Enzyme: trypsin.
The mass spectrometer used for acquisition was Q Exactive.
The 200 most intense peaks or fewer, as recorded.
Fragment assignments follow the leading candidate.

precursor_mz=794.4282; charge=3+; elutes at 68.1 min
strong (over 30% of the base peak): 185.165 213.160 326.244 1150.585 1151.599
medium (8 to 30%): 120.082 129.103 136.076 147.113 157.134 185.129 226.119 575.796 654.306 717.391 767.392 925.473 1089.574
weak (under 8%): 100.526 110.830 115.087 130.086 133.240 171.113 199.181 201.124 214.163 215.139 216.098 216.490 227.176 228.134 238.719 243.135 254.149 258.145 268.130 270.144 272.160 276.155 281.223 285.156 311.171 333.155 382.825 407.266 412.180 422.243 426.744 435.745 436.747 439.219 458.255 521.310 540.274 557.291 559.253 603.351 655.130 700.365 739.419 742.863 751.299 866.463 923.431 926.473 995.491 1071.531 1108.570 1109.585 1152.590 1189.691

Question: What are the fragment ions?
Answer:
147.113: y(1) +K
276.155: y(2) +E
439.219: y(3) +Y
540.274: y(4) +T
654.306: y(5) +N
767.392: y(6) +L
866.463: y(7) +V
995.491: y(8) +E
1108.570: y(9) +L
603.351: b(5)
717.391: b(6) +N
458.255: b(8)^2 +PT
1089.574: b(10) +SS
129.103: y(1)-H2O
130.086: y(1)-NH3
258.145: y(2)-H2O
700.365: b(6)-NH3
1071.531: b(10)-H2O
254.149: internal SLA-H2O
272.160: internal SLA
311.171: internal VNP
557.291: internal PTSSLA
120.082: Imm-F
136.076: Imm-Y

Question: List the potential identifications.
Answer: KFDIVNPTSSLALEVLNTYEK, 0.99
Probable second peptide in the scan: IVLLPQGEFANFLK [z=2] - b(2) 213.160, b(3) 326.244, y(3) 407.266, y(4) 521.310, y(6) 739.419, y(8) 925.473, y(10) 1150.585